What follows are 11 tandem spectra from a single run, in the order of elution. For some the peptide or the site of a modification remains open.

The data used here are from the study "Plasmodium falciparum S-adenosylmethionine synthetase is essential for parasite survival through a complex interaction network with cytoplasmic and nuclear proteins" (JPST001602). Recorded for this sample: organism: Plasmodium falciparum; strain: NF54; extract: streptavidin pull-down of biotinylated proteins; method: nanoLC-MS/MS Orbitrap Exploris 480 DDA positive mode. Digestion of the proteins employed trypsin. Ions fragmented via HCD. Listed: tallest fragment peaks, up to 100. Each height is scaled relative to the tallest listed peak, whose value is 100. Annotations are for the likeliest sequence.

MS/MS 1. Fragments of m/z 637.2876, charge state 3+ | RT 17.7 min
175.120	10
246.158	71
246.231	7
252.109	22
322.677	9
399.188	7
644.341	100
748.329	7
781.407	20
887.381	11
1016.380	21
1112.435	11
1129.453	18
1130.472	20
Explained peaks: 175.120 -> y1+ +R | 246.158 -> y2+ +A | 644.341 -> y6+ | 322.677 -> y6++ | 781.407 -> y7+ +H | 748.329 -> y13++ | 252.109 -> b2+ +HN | 1016.380 -> b8+ | 1129.453 -> b9+ +L | 1112.435 -> b9-NH3+ | 399.188 -> PSVD internal
Likeliest peptide: HNYENNDELHPSVDAR
Confidence: 90%
Modified residues: none; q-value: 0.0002

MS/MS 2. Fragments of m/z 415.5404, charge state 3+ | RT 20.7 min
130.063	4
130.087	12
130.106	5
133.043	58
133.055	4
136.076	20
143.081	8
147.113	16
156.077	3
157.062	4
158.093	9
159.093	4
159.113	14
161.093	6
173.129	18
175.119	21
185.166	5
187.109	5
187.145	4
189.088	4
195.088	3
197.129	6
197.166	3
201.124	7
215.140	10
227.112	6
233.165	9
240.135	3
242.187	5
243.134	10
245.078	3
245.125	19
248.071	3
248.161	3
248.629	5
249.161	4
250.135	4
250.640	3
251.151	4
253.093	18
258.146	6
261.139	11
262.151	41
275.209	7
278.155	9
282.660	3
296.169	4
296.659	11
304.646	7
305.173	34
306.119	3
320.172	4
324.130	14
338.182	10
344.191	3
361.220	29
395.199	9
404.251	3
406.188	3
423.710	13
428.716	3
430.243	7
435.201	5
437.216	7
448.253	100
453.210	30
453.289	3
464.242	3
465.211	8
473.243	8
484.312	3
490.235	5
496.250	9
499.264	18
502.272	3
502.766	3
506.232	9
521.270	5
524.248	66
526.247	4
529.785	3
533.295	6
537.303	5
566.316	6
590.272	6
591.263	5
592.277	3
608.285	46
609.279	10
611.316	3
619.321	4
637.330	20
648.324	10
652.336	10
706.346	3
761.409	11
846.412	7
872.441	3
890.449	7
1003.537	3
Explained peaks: 175.119 -> y1+ +R | 262.151 -> y2+ +S | 361.220 -> y3+ +V | 448.253 -> y4+ +S | 608.285 -> y5+ +C[+57.0215] | 304.646 -> y5++ | 201.124 -> b2+ +SI | 338.182 -> b3+ +H | 453.210 -> b4+ +D | 227.112 -> b4++ | 524.248 -> b5+ +A | 637.330 -> b6+ +L | 158.093 -> y1-NH3+ | 245.125 -> y2-NH3+ | 344.191 -> y3-NH3+ | 430.243 -> y4-H2O+ | 590.272 -> y5-H2O+ | 591.263 -> y5-NH3+ | 320.172 -> b3-H2O+ | 435.201 -> b4-H2O+ | 506.232 -> b5-H2O+ | 619.321 -> b6-H2O+ | 173.129 -> a2+ | 496.250 -> a5+ | 159.113 -> SV-CO internal | 187.109 -> SV internal | 248.071 -> C[+57.0215]S internal | 251.151 -> IH internal | 253.093 -> HD internal | 324.130 -> HDA internal | 437.216 -> IHDA internal | 133.043 -> immonium C(cam)
Likeliest peptide: SIHDALC[+57.0215]SVSR
Confidence: 99%
Modified residues: carbamidomethylation on C7; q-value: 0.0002
Likely also present: LKLEIDEEKK (3+, m/z 415.58): 147.113 -> y1+ | 242.187 -> b2+ | 275.209 -> y2+ | 404.251 -> y3+ | 484.312 -> b4+ | 533.295 -> y4+ | 648.324 -> y5+ | 761.409 -> y6+ | 890.449 -> y7+ | 1003.537 -> y8+

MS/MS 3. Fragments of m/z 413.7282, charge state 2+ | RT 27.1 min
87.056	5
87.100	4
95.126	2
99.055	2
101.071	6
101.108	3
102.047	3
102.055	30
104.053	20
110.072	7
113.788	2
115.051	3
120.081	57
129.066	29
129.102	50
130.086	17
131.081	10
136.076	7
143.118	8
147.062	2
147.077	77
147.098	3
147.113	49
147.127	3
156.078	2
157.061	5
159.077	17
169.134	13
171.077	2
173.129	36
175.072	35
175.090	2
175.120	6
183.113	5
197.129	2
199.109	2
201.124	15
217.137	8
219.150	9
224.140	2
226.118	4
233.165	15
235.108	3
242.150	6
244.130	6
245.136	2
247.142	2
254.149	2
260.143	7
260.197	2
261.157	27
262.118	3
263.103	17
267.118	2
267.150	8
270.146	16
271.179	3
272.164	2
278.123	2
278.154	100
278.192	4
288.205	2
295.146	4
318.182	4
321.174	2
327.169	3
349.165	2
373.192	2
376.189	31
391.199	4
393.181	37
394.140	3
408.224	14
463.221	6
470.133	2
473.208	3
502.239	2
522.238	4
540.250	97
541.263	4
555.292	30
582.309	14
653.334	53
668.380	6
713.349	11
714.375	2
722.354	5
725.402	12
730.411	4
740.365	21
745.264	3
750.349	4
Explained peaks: 147.113 -> y1+ +K | 261.157 -> y2+ +N | 408.224 -> y3+ +F | 555.292 -> y4+ +F | 278.154 -> y4++ | 668.380 -> y5+ +I | 725.402 -> y6+ +G | 159.077 -> b2+ +TG | 272.164 -> b3+ +I | 129.102 -> y1-H2O+ | 130.086 -> y1-NH3+ | 244.130 -> y2-NH3+ | 391.199 -> y3-NH3+ | 254.149 -> b3-H2O+ | 131.081 -> a2+ | 318.182 -> GIF internal | 87.056 -> immonium N | 101.108 -> immonium K | 120.081 -> immonium F | 245.136 -> y2-NH3+ 13C
Likeliest peptide: TGIFFNK
Confidence: 99%
Modified residues: none; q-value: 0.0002
Likely also present: SSIFDMK (2+, m/z 414.20): 175.072 -> b2+ | 393.181 -> y3+ | 540.250 -> y4+ | 653.334 -> y5+ | 740.365 -> y6+

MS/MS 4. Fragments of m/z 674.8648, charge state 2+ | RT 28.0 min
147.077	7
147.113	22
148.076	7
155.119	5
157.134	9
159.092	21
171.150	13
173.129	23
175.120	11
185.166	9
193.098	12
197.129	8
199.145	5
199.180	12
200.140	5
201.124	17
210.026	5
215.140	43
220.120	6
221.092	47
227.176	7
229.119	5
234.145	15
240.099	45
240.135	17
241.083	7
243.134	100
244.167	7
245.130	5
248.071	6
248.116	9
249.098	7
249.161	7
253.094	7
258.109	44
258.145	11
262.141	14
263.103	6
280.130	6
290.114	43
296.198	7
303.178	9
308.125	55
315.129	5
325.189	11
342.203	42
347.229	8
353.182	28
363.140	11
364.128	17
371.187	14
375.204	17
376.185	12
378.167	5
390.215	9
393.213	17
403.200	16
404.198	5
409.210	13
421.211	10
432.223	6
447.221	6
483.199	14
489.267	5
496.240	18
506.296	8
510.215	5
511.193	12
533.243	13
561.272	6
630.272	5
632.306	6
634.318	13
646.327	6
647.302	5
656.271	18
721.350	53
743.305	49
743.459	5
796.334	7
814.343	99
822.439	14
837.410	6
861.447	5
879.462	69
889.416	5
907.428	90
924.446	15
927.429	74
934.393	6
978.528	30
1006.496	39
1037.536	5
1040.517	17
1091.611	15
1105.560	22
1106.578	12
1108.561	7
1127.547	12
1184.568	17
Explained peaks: 147.113 -> y1+ +K | 234.145 -> y2+ +S | 347.229 -> y3+ +I | 822.439 -> y8+ | 879.462 -> y9+ +G | 978.528 -> y10+ +V | 1091.611 -> y11+ +L | 258.109 -> b2+ +EQ | 889.416 -> b9+ | 861.447 -> y9-H2O+ | 240.099 -> b2-H2O+ | 241.083 -> b2-NH3+ | 353.182 -> b3-H2O+
Likeliest peptide: EQLVGGSSMLISK
Confidence: 99%
Modified residues: none; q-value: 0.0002
Likely also present: YGSLLASC[+57.0215]SFDK (2+, m/z 674.32): 221.092 -> b2+ | 262.141 -> y2+ | 308.125 -> b3+ | 409.210 -> y3+ | 421.211 -> b4+ | 496.240 -> y4+ | 656.271 -> y5+ | 743.305 -> y6+ | 814.343 -> y7+ | 927.429 -> y8+ | 1127.547 -> y10+ | 1184.568 -> y11+

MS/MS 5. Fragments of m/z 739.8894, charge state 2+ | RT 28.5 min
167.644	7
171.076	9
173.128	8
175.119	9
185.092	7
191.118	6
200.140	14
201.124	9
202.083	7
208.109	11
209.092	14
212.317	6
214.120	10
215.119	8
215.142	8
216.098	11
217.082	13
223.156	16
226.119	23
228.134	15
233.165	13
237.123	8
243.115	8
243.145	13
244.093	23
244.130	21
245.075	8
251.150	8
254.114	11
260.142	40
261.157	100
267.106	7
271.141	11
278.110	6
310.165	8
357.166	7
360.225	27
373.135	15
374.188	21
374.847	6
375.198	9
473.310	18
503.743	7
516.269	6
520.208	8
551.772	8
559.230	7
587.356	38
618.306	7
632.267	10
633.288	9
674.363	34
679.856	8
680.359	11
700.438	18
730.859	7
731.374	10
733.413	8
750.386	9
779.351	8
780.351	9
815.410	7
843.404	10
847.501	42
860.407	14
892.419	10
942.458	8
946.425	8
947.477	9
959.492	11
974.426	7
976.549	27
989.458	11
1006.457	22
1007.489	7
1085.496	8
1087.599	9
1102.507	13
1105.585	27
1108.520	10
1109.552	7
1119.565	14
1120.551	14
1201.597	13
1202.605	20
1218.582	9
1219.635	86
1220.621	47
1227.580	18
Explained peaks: 261.157 -> y2+ +NK | 360.225 -> y3+ +V | 473.310 -> y4+ +L | 587.356 -> y5+ +N | 700.438 -> y6+ +L | 847.501 -> y7+ +F | 976.549 -> y8+ +E | 1105.585 -> y9+ +E | 1219.635 -> y10+ +N | 674.363 -> y11++ +K | 260.142 -> b2+ +MK | 374.188 -> b3+ +N | 632.267 -> b5+ +EE | 779.351 -> b6+ +F | 892.419 -> b7+ +L | 1006.457 -> b8+ +N | 503.743 -> b8++ | 1119.565 -> b9+ +L | 243.145 -> y2-H2O+ | 244.130 -> y2-NH3+ | 1087.599 -> y9-H2O+ | 1202.605 -> y10-NH3+ | 243.115 -> b2-NH3+ | 357.166 -> b3-NH3+ | 989.458 -> b8-NH3+ | 1102.507 -> b9-NH3+ | 551.772 -> b9-NH3++ | 1201.597 -> b10-NH3+ | 731.374 -> parent-NH3++ | 200.140 -> LN-CO internal | 214.120 -> VN internal | 216.098 -> NE-CO internal | 228.134 -> LN internal | 244.093 -> NE internal | 373.135 -> NEE internal | 520.208 -> NEEF internal
Likeliest peptide: MKNEEFLNLVNK
Confidence: 99%
Modified residues: none; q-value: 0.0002

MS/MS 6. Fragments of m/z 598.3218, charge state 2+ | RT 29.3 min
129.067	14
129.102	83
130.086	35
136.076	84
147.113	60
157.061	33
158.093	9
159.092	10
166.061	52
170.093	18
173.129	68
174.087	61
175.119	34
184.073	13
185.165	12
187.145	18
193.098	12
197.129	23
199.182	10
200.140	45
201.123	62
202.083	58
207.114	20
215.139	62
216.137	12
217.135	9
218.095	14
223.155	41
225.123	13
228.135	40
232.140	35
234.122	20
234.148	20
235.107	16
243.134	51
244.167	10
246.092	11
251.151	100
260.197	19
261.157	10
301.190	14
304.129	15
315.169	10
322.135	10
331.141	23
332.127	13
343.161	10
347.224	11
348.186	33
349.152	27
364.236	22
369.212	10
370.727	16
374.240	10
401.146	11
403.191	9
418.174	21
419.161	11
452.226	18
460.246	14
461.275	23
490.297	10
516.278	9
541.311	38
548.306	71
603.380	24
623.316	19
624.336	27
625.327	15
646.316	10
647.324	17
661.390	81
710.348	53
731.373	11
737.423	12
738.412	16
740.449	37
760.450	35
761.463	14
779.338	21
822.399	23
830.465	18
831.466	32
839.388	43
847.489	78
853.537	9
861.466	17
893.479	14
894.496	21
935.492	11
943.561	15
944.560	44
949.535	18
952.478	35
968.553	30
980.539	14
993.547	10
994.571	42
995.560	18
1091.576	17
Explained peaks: 147.113 -> y1+ +K | 234.148 -> y2+ +S | 348.186 -> y3+ +N | 461.275 -> y4+ +L | 548.306 -> y5+ +S | 661.390 -> y6+ +I | 760.450 -> y7+ +V | 847.489 -> y8+ +S | 994.571 -> y9+ +F | 202.083 -> b2+ +NS | 349.152 -> b3+ +F | 129.102 -> y1-H2O+ | 130.086 -> y1-NH3+ | 216.137 -> y2-H2O+ | 830.465 -> y8-NH3+ | 184.073 -> b2-H2O+ | 331.141 -> b3-H2O+ | 332.127 -> b3-NH3+ | 418.174 -> b4-H2O+ | 419.161 -> b4-NH3+ | 174.087 -> a2+ | 315.169 -> SLN internal
Likeliest peptide: NSFSVISLNSK
Confidence: 99%
Modified residues: none; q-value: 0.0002

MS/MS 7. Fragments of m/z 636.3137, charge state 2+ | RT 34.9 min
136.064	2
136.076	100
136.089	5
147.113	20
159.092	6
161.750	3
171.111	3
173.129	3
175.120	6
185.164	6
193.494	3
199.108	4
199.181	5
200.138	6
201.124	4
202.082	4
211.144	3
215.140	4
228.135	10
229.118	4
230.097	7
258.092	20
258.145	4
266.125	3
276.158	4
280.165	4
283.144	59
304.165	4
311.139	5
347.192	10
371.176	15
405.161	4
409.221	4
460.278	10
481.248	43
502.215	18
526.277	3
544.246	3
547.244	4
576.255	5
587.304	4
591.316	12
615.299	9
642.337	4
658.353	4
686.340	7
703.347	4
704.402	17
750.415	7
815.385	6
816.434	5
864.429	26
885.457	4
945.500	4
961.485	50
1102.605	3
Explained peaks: 147.113 -> y1+ +K | 276.158 -> y2+ +E | 347.192 -> y3+ +A | 460.278 -> y4+ +I | 591.316 -> y5+ +M | 704.402 -> y6+ +L | 864.429 -> y7+ +C[+57.0215] | 961.485 -> y8+ +P | 481.248 -> y8++ | 311.139 -> b2+ +YF | 258.145 -> y2-H2O+ | 283.144 -> a2+ | 230.097 -> PC[+57.0215]-CO internal | 258.092 -> PC[+57.0215] internal | 371.176 -> PC[+57.0215]L internal | 405.161 -> FPC[+57.0215] internal | 502.215 -> PC[+57.0215]LM internal | 615.299 -> PC[+57.0215]LMI internal | 686.340 -> PC[+57.0215]LMIA internal | 136.076 -> immonium Y
Likeliest peptide: YFPC[+57.0215]LMIAEK
Confidence: 99%
Modified residues: carbamidomethylation on C4; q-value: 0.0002

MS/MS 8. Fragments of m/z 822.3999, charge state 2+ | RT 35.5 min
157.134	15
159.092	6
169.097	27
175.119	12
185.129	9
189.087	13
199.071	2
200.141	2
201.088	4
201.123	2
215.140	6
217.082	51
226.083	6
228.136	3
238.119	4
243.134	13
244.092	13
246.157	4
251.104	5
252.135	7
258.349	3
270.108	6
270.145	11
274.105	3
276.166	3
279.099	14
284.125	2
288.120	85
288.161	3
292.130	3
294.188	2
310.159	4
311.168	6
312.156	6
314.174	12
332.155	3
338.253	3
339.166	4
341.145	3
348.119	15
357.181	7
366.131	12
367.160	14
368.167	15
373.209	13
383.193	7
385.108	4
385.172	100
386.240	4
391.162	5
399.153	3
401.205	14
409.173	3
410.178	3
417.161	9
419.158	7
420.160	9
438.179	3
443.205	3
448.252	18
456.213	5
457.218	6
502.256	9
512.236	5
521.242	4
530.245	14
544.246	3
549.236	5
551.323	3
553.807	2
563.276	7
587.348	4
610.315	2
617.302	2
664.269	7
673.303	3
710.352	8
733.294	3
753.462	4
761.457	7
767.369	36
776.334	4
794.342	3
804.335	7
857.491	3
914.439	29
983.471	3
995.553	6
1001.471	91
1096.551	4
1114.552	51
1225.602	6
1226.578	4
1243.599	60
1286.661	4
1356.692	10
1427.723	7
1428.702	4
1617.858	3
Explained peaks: 175.119 -> y1+ +R | 276.166 -> y2+ +T | 448.252 -> y4+ +TA | 563.276 -> y5+ +D | 710.352 -> y6+ +F | 767.369 -> y7+ +G | 914.439 -> y8+ +F | 1001.471 -> y9+ +S | 1114.552 -> y10+ +I | 1243.599 -> y11+ +E | 1356.692 -> y12+ +I | 1427.723 -> y13+ +A | 217.082 -> b2+ +SE | 288.120 -> b3+ +A | 401.205 -> b4+ +I | 530.245 -> b5+ +E | 983.471 -> y9-H2O+ | 1096.551 -> y10-H2O+ | 1225.602 -> y11-H2O+ | 1226.578 -> y11-NH3+ | 199.071 -> b2-H2O+ | 270.108 -> b3-H2O+ | 383.193 -> b4-H2O+ | 512.236 -> b5-H2O+ | 189.087 -> a2+ | 373.209 -> a4+ | 157.134 -> AI-CO internal | 185.129 -> AI internal | 201.088 -> EA internal | 201.123 -> IS internal | 215.140 -> IE-CO internal | 243.134 -> IE internal | 292.130 -> SFG internal | 314.174 -> EAI internal
Likeliest peptide: SEAIEISFGFDTATR
Confidence: 99%
Modified residues: none; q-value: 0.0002

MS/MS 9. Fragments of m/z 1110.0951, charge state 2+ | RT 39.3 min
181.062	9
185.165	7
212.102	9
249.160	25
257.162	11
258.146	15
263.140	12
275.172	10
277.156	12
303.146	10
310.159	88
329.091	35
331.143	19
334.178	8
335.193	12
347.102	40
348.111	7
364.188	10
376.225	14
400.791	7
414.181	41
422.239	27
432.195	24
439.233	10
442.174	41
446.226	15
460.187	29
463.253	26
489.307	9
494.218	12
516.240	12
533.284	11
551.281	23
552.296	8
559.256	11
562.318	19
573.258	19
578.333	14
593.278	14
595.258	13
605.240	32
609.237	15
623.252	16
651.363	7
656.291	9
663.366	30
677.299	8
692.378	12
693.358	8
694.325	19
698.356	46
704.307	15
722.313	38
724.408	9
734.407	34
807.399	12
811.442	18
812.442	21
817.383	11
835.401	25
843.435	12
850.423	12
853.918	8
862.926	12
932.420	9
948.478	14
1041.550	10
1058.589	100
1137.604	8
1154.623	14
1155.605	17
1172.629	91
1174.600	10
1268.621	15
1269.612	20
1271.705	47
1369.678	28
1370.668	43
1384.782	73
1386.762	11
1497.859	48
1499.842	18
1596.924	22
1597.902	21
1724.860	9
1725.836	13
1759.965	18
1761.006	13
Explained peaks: 335.193 -> y3+ +TSK | 463.253 -> y4+ +Q | 562.318 -> y5+ +V | 663.366 -> y6+ +T | 734.407 -> y7+ +A | 1058.589 -> y10+ +PNI | 1172.629 -> y11+ +N | 1271.705 -> y12+ +V | 1384.782 -> y13+ +L | 1497.859 -> y14+ +I | 1596.924 -> y15+ +V | 1759.965 -> y16+ +Y | 347.102 -> b3+ +EC[+57.0215]G | 460.187 -> b4+ +I | 623.252 -> b5+ +Y | 722.313 -> b6+ +V | 835.401 -> b7+ +I | 948.478 -> b8+ +L | 446.226 -> y4-NH3+ | 1041.550 -> y10-NH3+ | 1154.623 -> y11-H2O+ | 1155.605 -> y11-NH3+ | 329.091 -> b3-H2O+ | 442.174 -> b4-H2O+ | 605.240 -> b5-H2O+ | 704.307 -> b6-H2O+ | 817.383 -> b7-H2O+ | 432.195 -> a4+ | 595.258 -> a5+ | 694.325 -> a6+ | 212.102 -> NP internal | 249.160 -> IY-CO internal | 263.140 -> YV internal | 277.156 -> IY internal | 331.143 -> C[+57.0215]GI internal | 334.178 -> GIY internal | 376.225 -> IYV internal | 439.233 -> NPNI internal | 489.307 -> IYVI internal
Likeliest peptide: EC[+57.0215]GIYVILVNPNIATVQTSK
Confidence: 99%
Modified residues: carbamidomethylation on C2; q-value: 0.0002

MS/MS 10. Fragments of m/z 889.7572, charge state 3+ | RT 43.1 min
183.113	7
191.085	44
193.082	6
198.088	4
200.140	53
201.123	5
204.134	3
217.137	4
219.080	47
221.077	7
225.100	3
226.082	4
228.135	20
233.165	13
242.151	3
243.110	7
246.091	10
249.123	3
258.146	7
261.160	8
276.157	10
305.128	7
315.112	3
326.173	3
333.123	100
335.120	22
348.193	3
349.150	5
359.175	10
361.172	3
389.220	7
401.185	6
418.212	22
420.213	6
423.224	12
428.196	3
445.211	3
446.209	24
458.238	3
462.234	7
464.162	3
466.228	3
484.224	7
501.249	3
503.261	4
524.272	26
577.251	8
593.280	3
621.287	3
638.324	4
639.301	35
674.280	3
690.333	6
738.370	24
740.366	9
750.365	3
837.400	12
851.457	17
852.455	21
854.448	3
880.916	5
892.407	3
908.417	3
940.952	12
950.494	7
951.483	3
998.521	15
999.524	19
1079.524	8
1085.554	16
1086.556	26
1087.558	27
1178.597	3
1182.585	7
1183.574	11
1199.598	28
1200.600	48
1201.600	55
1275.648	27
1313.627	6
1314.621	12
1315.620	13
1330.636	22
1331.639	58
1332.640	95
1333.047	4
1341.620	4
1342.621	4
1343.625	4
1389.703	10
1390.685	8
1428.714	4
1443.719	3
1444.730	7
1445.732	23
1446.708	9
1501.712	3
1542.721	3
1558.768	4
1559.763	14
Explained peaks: 204.134 -> y2+ +GK | 466.228 -> y4+ +FD | 1389.703 -> y11+ | 892.407 -> y14++ +PC[+57.0215]H | 940.952 -> y15++ +P | 674.280 -> b6+ | 201.123 -> a2+
Likeliest peptide: DLDQMALPPC[+57.0215]HILC[+57.0215]QFYVFDGK
Confidence: 55%
Other possibilities: DQDGFSEM[+15.9949]QGERLRPGLDSQKEK isolated at M+1 [5%]
More than one peptide fits the precursor and some of the fragments.
Likely also present: SMNIMNSFLVDTFEK (2+, m/z 888.43): 219.080 -> b2+ | 276.157 -> y2+ | 333.123 -> b3+ | 423.224 -> y3+ | 446.209 -> b4+ | 524.272 -> y4+ | 639.301 -> y5+ | 738.370 -> y6+ | 998.521 -> y8+ | 1085.554 -> y9+ | 1199.598 -> y10+ | 1330.636 -> y11+ | 1443.719 -> y12+

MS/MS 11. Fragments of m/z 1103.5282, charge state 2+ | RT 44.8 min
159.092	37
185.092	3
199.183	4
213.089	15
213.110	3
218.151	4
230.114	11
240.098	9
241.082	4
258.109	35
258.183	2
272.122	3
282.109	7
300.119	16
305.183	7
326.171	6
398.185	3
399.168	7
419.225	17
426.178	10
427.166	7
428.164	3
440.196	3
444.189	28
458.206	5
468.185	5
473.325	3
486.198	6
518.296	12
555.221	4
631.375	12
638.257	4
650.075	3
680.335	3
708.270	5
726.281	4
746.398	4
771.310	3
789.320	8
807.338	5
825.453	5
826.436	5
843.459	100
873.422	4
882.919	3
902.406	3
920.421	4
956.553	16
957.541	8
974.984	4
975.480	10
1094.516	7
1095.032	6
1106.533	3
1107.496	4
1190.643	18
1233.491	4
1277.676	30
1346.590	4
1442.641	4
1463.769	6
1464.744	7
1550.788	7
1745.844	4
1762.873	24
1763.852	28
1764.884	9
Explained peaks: 218.151 -> y2+ +AK | 305.183 -> y3+ +S | 419.225 -> y4+ +N | 518.296 -> y5+ +V | 631.375 -> y6+ +I | 746.398 -> y7+ +D | 843.459 -> y8+ +P | 956.553 -> y9+ +I | 1190.643 -> y11+ +SF | 1277.676 -> y12+ +S | 1463.769 -> y13+ +W | 1550.788 -> y14+ +S | 1762.873 -> y16+ +PD | 974.984 -> y17++ +W | 258.109 -> b2+ +QE | 444.189 -> b3+ +W | 825.453 -> y8-H2O+ | 826.436 -> y8-NH3+ | 1745.844 -> y16-NH3+ | 873.422 -> y16-NH3++ | 240.098 -> b2-H2O+ | 241.082 -> b2-NH3+ | 426.178 -> b3-H2O+ | 427.166 -> b3-NH3+ | 638.257 -> b5-H2O+ | 726.281 -> b6-NH3+ | 1233.491 -> b10-NH3+ | 1346.590 -> b11-NH3+ | 1442.641 -> b12-H2O+ | 230.114 -> a2+ | 1094.516 -> parent-H2O++ | 185.092 -> PD-CO internal | 213.089 -> PD internal | 282.109 -> PDS-H2O internal | 300.119 -> PDS internal | 326.171 -> IPD internal | 399.168 -> WPD internal | 486.198 -> WPDS internal | 159.092 -> immonium W
Likeliest peptide: QEWPDSWSSFIPDIVNSAK
Confidence: 99%
Modified residues: none; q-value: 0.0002